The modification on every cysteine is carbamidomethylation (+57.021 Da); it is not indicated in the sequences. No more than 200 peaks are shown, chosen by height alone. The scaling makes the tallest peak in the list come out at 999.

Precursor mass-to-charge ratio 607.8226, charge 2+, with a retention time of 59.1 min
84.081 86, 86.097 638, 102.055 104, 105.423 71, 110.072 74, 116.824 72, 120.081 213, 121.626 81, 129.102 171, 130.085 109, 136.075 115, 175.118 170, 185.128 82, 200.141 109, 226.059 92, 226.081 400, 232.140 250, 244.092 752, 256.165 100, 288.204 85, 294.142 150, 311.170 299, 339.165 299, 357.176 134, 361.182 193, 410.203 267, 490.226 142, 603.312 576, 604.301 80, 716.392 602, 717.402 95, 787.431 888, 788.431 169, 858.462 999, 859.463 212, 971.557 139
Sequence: ENIAALIEEGR
Probability: 0.99
Modified residues: none
Theoretical neutral mass: 1213.6303 Da
From protein: Glutathione S-transferase (ASPBRDRAFT_126401, A0A1L9UJC9)
Residues: 195-205
Taxon: Aspergillus brasiliensis
Ions assigned: imm(L/I) (86.097); a1 (102.055); y1 (175.118); int(IA) (185.128); b2-H2O (226.081); y2 (232.140); b2 (244.092); int(IAA) (256.165); b3-H2O (339.165); b3 (357.176); y3 (361.182); b4-H2O (410.203); y4 (490.226); y5 (603.312); y6 (716.392); y6 isotope (717.402); y7 (787.431); y7 isotope (788.431); y8 (858.462); y8 isotope (859.463); y9 (971.557)

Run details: Sample species: Aspergillus brasiliensis CBS 101740. Sample conditions: strain: CBS 101740; material: conidia; treatment: pulsed light; dose: 1.24 J/cm2. The digestion used trypsin. The experiment used Q Exactive HF as its mass spectrometer.